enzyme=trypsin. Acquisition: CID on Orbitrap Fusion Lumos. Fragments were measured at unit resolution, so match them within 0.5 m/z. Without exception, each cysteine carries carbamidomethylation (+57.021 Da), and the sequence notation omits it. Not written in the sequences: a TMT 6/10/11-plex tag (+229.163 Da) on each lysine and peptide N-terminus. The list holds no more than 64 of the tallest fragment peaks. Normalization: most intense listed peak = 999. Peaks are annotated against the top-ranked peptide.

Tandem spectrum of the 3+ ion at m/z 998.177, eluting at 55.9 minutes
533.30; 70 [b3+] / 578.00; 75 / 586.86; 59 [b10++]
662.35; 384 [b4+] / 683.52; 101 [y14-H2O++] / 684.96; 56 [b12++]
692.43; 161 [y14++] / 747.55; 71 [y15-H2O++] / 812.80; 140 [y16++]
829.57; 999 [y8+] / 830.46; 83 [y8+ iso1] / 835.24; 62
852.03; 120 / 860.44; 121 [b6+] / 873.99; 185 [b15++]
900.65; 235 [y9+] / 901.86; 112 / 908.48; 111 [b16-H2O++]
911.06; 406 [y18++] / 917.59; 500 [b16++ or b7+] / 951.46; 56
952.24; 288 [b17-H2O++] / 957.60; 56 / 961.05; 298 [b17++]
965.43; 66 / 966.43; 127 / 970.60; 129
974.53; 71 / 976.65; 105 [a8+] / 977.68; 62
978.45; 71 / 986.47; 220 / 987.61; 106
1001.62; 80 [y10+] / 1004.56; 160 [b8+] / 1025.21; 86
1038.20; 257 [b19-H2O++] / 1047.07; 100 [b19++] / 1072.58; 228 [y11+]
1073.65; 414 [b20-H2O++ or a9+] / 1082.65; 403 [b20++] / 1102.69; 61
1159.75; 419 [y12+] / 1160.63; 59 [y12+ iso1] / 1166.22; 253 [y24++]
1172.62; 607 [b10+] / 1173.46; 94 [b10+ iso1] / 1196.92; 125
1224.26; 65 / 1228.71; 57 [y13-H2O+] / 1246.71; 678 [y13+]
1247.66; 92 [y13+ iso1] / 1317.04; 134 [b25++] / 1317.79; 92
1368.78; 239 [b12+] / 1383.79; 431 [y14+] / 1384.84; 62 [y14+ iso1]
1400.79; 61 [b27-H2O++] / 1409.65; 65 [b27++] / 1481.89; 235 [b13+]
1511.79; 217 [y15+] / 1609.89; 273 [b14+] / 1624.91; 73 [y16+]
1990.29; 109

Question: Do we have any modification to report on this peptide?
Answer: No modification to report.

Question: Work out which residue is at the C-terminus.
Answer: Arginine, symbol R.

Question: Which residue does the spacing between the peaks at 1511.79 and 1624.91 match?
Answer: The residue mass of leucine or isoleucine (L/I) is 113.08, which matches the gap of 113.12.

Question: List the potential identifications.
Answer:
#1 ESSEPTGSPAPVIQHSSATAPSNGLSVR | 99%